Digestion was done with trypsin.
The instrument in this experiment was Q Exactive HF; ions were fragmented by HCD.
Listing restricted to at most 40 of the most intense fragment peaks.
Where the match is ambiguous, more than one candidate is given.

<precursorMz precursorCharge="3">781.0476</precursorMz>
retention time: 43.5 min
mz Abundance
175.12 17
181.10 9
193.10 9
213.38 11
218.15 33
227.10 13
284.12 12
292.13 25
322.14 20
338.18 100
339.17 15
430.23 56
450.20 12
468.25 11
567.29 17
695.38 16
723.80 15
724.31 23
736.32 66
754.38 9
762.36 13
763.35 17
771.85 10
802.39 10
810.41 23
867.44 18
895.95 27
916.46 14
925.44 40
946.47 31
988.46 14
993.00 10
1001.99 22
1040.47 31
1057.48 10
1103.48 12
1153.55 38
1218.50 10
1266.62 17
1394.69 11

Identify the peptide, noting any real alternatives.
TGYQTGPEIQILDN[+0.9840]DKHPDAK
Reliability: 99%

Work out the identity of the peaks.
430.23 y4, 925.44 y8, 1153.55 y10, 218.15 y2, 946.47 y17++, 1040.47 y9, 895.95 y16++, 292.13 int. YQ, 810.41 y7, 1001.99 y18-NH3++, 322.14 b3, 867.44 y15++, 1266.62 y11, 567.29 y5, 695.38 y6, 227.10 int. PE, 450.20 b4, 284.12 int. GPE, 468.25 int. PEIQ, 1394.69 y12, 1057.48 b10-H2O, 754.38 y13++

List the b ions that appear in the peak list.
b3 and b4.

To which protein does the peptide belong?
3-keto-alpha-glucoside-1,2-lyase/3-keto-2-hydroxy-glucal hydratase domain-containing protein (SAMN05192540_1351, A0A1H4LLL6, Maribacter dokdonensis), residues 124 to 144.